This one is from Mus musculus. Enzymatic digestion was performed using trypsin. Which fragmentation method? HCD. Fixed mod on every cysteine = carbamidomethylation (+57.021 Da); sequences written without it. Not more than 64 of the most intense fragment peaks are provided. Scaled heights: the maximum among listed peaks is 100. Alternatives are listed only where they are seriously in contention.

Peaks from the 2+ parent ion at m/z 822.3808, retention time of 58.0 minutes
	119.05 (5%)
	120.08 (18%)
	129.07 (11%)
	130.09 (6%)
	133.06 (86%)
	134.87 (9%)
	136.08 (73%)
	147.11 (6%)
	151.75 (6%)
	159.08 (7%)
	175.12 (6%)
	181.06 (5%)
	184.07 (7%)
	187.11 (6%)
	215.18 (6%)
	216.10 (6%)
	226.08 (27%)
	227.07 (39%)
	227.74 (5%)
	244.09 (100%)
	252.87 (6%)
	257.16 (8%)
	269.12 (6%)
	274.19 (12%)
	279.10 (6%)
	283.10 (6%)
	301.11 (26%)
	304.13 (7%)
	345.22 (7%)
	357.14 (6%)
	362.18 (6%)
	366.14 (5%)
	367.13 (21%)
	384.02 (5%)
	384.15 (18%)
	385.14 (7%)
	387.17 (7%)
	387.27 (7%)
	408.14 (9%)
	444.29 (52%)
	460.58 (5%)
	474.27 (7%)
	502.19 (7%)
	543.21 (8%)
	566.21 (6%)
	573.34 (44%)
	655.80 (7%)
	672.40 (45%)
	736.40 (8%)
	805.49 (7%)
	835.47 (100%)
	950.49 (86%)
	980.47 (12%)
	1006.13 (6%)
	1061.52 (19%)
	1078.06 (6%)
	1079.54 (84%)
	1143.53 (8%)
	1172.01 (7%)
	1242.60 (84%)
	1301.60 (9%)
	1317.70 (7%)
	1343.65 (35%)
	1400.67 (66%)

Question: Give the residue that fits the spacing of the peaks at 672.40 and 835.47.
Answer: Observed 163.07, residue mass 163.06, matched to tyrosine (Y).

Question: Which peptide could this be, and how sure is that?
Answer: {"DQGTYEDYVEGLRV": 0.99}

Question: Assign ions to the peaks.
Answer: [(136.08, "imm(Y)"), (159.08, "int GT"), (216.10, "a2"), (226.08, "b2-H2O"), (227.07, "b2-NH3"), (244.09, "b2"), (257.16, "y2-NH3"), (274.19, "y2"), (279.10, "int DY"), (283.10, "b3-H2O"), (301.11, "b3"), (384.15, "b4-H2O"), (385.14, "b4-NH3"), (387.27, "y3"), (408.14, "int YED"), (444.29, "y4"), (573.34, "y5"), (672.40, "y6"), (835.47, "y7"), (950.49, "y8"), (1061.52, "y9-H2O"), (1079.54, "y9"), (1242.60, "y10"), (1343.65, "y11"), (1400.67, "y12")]

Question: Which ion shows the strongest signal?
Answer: That's b2 at m/z 244.09, in other words the first 2 residues (DQ), charge 1+.

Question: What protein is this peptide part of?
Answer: Myosin light polypeptide 6 (Myl6, Q60605), residues 82 to 95.

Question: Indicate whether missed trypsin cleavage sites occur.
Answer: 1 found, after R13.